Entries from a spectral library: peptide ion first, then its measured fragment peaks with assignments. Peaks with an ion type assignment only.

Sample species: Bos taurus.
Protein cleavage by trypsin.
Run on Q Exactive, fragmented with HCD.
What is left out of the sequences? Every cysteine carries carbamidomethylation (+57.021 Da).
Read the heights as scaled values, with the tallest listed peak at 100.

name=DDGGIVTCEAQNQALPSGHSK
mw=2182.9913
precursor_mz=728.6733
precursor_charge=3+
m/z 147.113, Int. 12 = y1
m/z 203.066, Int. 11 = a2
m/z 228.135, Int. 11 = internal GGI
m/z 231.062, Int. 15 = b2
m/z 234.146, Int. 6 = y2
m/z 243.110, Int. 6 = internal QN
m/z 327.096, Int. 13 = b4-H2O
m/z 343.160, Int. 7 = internal DGGI
m/z 345.104, Int. 49 = b4
m/z 430.194, Int. 23 = a5
m/z 458.192, Int. 13 = b5
m/z 466.210, Int. 6 = internal PSGHS
m/z 515.260, Int. 10 = y5
m/z 594.301, Int. 9 = y6-H2O
m/z 612.310, Int. 100 = y6
m/z 725.397, Int. 16 = y7
m/z 763.864, Int. 7 = y14^2+
m/z 764.367, Int. 10 = y14^2+ iso1
m/z 796.434, Int. 20 = y8
m/z 814.387, Int. 20 = y15^2+
m/z 855.411, Int. 10 = y16-NH3^2+
m/z 863.911, Int. 22 = y16^2+
m/z 1038.542, Int. 13 = y10
m/z 1166.606, Int. 7 = y11
m/z 1237.618, Int. 6 = y12
How sure: 0.99

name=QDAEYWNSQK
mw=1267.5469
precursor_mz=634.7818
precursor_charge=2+
m/z 147.113, Int. 26 = y1
m/z 159.092, Int. 14 = W immonium
m/z 201.087, Int. 26 = internal AE
m/z 216.098, Int. 9 = a2
m/z 226.082, Int. 23 = b2-H2O
m/z 227.067, Int. 11 = b2-NH3
m/z 244.093, Int. 23 = b2
m/z 258.145, Int. 12 = y2-NH3
m/z 275.173, Int. 10 = y2
m/z 297.118, Int. 10 = b3-H2O
m/z 298.103, Int. 25 = b3-NH3
m/z 315.132, Int. 12 = b3
m/z 350.150, Int. 7 = internal YW
m/z 362.205, Int. 27 = y3
m/z 426.163, Int. 14 = b4-H2O
m/z 427.147, Int. 31 = b4-NH3
m/z 459.215, Int. 12 = y4-NH3
m/z 476.246, Int. 42 = y4
m/z 589.229, Int. 15 = b5-H2O
m/z 590.216, Int. 12 = b5-NH3
m/z 625.774, Int. 100 = precursor-H2O^2+
m/z 645.305, Int. 13 = y5-NH3
m/z 662.329, Int. 69 = y5
m/z 808.364, Int. 7 = y6-NH3
m/z 825.390, Int. 77 = y6
m/z 936.426, Int. 9 = y7-H2O
m/z 954.429, Int. 22 = y7
m/z 1008.453, Int. 7 = y8-NH3
m/z 1025.470, Int. 45 = y8
m/z 1140.497, Int. 12 = y9
How sure: 0.99

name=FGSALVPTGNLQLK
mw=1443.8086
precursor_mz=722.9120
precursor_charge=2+
m/z 147.113, Int. 7 = y1
m/z 254.149, Int. 3 = internal SAL-H2O
m/z 272.161, Int. 4 = internal SAL
m/z 274.120, Int. 4 = b3-H2O
m/z 292.131, Int. 4 = b3
m/z 329.183, Int. 8 = internal GSAL
m/z 345.155, Int. 8 = b4-H2O
m/z 363.168, Int. 7 = b4
m/z 388.258, Int. 4 = y3
m/z 448.256, Int. 10 = a5
m/z 458.241, Int. 9 = b5-H2O
m/z 476.249, Int. 10 = b5
m/z 547.324, Int. 4 = a6
m/z 557.308, Int. 6 = b6-H2O
m/z 575.318, Int. 4 = b6
m/z 611.312, Int. 4 = internal PTGNLQ
m/z 672.404, Int. 3 = y6
m/z 870.506, Int. 100 = y8
m/z 969.572, Int. 20 = y9
m/z 1082.656, Int. 6 = y10
How sure: 0.99